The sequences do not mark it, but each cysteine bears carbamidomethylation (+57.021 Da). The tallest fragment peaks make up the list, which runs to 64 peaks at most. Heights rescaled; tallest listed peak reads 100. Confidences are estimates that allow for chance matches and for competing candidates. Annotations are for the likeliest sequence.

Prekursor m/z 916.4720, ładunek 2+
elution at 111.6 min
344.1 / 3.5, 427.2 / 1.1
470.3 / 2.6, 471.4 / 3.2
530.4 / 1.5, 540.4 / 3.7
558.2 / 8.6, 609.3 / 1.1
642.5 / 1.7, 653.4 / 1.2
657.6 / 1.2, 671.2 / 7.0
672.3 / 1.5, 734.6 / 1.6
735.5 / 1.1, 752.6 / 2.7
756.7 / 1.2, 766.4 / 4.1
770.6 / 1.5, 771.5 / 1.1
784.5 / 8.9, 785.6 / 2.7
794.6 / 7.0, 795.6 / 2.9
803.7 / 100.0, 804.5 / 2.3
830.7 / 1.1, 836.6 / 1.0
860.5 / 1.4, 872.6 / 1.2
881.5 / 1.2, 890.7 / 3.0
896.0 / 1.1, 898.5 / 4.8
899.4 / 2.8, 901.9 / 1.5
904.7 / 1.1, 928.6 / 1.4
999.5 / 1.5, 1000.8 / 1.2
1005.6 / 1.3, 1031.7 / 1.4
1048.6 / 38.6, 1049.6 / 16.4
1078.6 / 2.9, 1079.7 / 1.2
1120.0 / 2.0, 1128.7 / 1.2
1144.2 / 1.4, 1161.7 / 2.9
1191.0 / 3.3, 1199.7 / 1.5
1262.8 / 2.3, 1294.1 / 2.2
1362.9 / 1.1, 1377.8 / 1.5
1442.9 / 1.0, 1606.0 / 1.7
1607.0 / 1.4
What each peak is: y9 = 1048.6, y10 = 1161.7, y11 = 1262.8, y14++ = 803.7, b6 = 671.2, b7 = 784.5, y14-H2O++ = 794.6, b7-H2O = 766.4, b6 13C = 672.3, b7 13C = 785.6, y9 13C = 1049.6
ID: LIPMDTIPDNLNSFNK
Confidence in the match: 0.90
PTMs: none
Error: +5.9 ppm
Explained intensity: 67%
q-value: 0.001
From protein: Uncharacterized protein (NWMN_1650, A0A0H3K8U3)
Stretches of unproven order: P3-D5, P8-K16

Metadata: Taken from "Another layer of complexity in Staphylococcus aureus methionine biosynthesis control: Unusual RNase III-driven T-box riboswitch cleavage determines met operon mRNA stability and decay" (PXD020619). Sample source (organism): Staphylococcus aureus subsp. aureus str. Newman. The sample: strain: Newman; material: cells; medium: chemically defined medium without methionine; treatment: methionine addition after methionine deprivation; dose: 10 mM methionine; time: 240 min after methionine addition; method: Orbitrap Elite, label-free. Digestion enzyme: trypsin. Fragmentation method: CID. Fragment masses are of low resolution, good to about 0.5 m/z.